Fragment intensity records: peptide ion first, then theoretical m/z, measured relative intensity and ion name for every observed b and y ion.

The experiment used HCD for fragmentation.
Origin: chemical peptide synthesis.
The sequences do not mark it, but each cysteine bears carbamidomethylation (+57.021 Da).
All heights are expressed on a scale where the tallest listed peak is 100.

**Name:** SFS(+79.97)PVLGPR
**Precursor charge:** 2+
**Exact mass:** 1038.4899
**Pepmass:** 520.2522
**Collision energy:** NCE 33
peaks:
{175.119, 9} [y1]
{235.108, 28} [b2]
{272.172, 5} [y2]
{319.703, 28} [y6²⁺]
{329.193, 49} [y3]
{402.106, 9} [b3]
{442.277, 87} [y4]
{541.346, 29} [y5]
{598.227, 1} [b5]
{638.398, 100} [y6]
{805.397, 12} [y7]

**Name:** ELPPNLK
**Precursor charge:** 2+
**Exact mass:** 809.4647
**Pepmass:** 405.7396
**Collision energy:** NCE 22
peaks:
{243.134, 9} [b2]
{284.676, 100} [y5²⁺]
{374.240, 1} [y3]
{471.293, 20} [y4]
{568.345, 65} [y5]

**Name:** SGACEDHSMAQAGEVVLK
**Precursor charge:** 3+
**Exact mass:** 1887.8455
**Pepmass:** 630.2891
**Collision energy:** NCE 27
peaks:
{145.061, 35} [b2]
{147.113, 12} [y1]
{216.098, 20} [b3]
{260.197, 17} [y2]
{322.703, 1} [y6²⁺]
{358.221, 4} [y7²⁺]
{359.265, 11} [y3]
{376.129, 6} [b4]
{379.132, 2} [b7²⁺]
{422.250, 7} [y8²⁺]
{422.648, 10} [b8²⁺]
{457.769, 5} [y9²⁺]
{458.334, 12} [y4]
{488.168, 14} [b9²⁺]
{505.171, 3} [b5]
{523.687, 20} [b10²⁺]
{587.716, 33} [b11²⁺]
{620.198, 1} [b6]
{623.235, 18} [b12²⁺]
{635.335, 8} [y12²⁺]
{644.398, 88} [y6]
{651.746, 3} [b13²⁺]
{692.848, 14} [y13²⁺]
{715.435, 100} [y7]
{716.267, 10} [b14²⁺]
{757.369, 28} [y14²⁺]
{765.801, 5} [b15²⁺]
{815.335, 2} [b16²⁺]
{837.385, 92} [y15²⁺]
{843.493, 32} [y8]
{844.289, 10} [b8]
{872.903, 46} [y16²⁺]
{901.414, 25} [y17²⁺]
{914.531, 26} [y9]
{975.329, 19} [b9]
{1045.571, 5} [y10]
{1046.367, 35} [b10]
{1132.603, 7} [y11]
{1174.425, 6} [b11]
{1245.462, 1} [b12]

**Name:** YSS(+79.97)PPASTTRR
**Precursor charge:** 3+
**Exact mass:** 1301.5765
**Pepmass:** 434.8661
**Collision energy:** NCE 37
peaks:
{175.119, 33} [y1]
{251.103, 5} [b2]
{310.677, 3} [y5²⁺]
{346.196, 14} [y6²⁺]
{394.722, 100} [y7²⁺]
{443.249, 31} [y8²⁺]
{533.315, 3} [y4]
{620.347, 8} [y5]
{691.385, 8} [y6]
{788.437, 19} [y7]

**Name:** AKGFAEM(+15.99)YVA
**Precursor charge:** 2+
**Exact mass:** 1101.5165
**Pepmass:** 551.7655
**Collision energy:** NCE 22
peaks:
{189.123, 20} [y2]
{200.139, 11} [b2]
{352.187, 4} [y3]
{376.176, 11} [b7²⁺]
{404.229, 8} [b4]
{457.707, 53} [b8²⁺]
{475.266, 10} [b5]
{499.222, 5} [y4]
{507.242, 100} [b9²⁺]
{604.309, 8} [b6]
{628.265, 3} [y5]
{699.302, 3} [y6]
{751.344, 26} [b7]
{903.392, 3} [y8]
{914.408, 88} [b8]
{1013.476, 13} [b9]

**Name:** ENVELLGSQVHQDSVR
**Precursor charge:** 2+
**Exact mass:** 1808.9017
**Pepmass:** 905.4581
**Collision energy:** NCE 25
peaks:
{175.119, 8} [y1]
{244.093, 15} [b2]
{343.161, 15} [b3]
{361.219, 23} [y3]
{472.204, 23} [b4]
{476.246, 15} [y4]
{585.288, 31} [b5]
{604.305, 23} [y5]
{669.860, 15} [y12²⁺]
{698.372, 15} [b6]
{734.381, 15} [y13²⁺]
{741.364, 38} [y6]
{783.915, 15} [y14²⁺]
{840.432, 23} [y7]
{968.491, 15} [y8]
{1055.523, 23} [y9]
{1112.544, 100} [y10]
{1206.611, 8} [b11]
{1225.628, 46} [y11]
{1338.712, 15} [y12]

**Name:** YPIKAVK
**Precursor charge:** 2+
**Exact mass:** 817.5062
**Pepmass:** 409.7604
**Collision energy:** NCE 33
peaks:
{147.113, 26} [y1]
{246.181, 10} [y2]
{261.123, 10} [b2]
{279.702, 2} [y5²⁺]
{317.218, 27} [y3]
{328.229, 100} [y6²⁺]
{374.207, 2} [b3]
{445.313, 43} [y4]
{502.302, 2} [b4]
{558.397, 46} [y5]
{573.340, 4} [b5]
{655.450, 68} [y6]
{672.408, 3} [b6]

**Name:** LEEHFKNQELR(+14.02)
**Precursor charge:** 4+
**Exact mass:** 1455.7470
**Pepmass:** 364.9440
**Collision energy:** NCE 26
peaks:
{189.135, 32} [y1]
{243.134, 7} [b2]
{255.121, 3} [b4²⁺]
{280.164, 3} [y4²⁺]
{302.219, 93} [y2]
{337.185, 4} [y5²⁺]
{362.533, 100} [y8³⁺]
{401.233, 36} [y6²⁺]
{405.547, 19} [y9³⁺]
{431.261, 60} [y3]
{448.562, 82} [y10³⁺]
{474.767, 75} [y7²⁺]
{509.235, 3} [b4]
{543.296, 62} [y8²⁺]
{559.320, 51} [y4]
{607.817, 4} [y9²⁺]
{673.363, 39} [y5]
{784.399, 3} [b6]
{801.458, 9} [y6]
{948.526, 5} [y7]